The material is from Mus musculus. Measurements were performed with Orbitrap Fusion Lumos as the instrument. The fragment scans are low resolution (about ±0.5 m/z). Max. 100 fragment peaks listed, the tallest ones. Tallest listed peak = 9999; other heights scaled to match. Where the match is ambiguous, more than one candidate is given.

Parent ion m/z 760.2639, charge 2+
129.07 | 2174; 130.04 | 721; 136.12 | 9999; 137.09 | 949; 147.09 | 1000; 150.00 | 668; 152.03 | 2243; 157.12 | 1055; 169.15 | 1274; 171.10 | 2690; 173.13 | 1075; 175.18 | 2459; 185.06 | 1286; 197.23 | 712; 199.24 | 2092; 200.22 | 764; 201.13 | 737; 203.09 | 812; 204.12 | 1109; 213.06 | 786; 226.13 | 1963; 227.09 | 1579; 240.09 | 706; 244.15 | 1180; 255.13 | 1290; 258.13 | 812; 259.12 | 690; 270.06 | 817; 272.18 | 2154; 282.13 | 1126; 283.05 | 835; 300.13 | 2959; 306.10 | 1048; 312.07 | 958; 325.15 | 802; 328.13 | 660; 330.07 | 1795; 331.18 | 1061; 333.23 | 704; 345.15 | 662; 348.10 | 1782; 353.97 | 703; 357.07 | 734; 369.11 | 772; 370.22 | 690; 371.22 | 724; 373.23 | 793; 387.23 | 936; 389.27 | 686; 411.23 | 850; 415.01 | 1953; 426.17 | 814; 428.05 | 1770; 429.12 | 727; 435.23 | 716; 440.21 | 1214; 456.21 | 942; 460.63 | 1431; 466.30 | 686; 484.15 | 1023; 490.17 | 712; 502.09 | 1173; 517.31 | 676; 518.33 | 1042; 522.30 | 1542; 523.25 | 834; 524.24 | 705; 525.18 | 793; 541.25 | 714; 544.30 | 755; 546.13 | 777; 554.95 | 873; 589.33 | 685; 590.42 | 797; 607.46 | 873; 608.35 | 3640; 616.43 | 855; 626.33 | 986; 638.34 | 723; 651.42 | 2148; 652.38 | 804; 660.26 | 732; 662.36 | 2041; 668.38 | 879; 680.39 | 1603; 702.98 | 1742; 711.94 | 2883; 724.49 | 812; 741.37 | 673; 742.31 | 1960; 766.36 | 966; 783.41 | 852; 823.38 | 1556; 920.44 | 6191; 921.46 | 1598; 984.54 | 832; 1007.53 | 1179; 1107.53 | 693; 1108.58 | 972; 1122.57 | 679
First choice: SDDDS[Phospho]PGDESYPR, 0.55 / S[Phospho]DDDSPGDESYPR, 0.45
The site of the modification is ambiguous.
Source protein: Lysosomal-trafficking regulator (Lyst, P97412); Protein positions: 2203-2215; Species: Mus musculus; Neutral mass: 1518.513 Da
Matched peaks, assuming the first:
175.18,y1
272.18,y2
435.23,y3
522.30,y4
651.42,y5
766.36,y6
823.38,y7
920.44,y8
544.30,y9++
203.09,b2
157.12,y1-H2O
255.13,y2-NH3
185.06,b2-H2O
300.13,b3-H2O
502.09,b5-H3PO4
136.12,immonium Y
652.38,y5 M+1
921.46,y8 M+1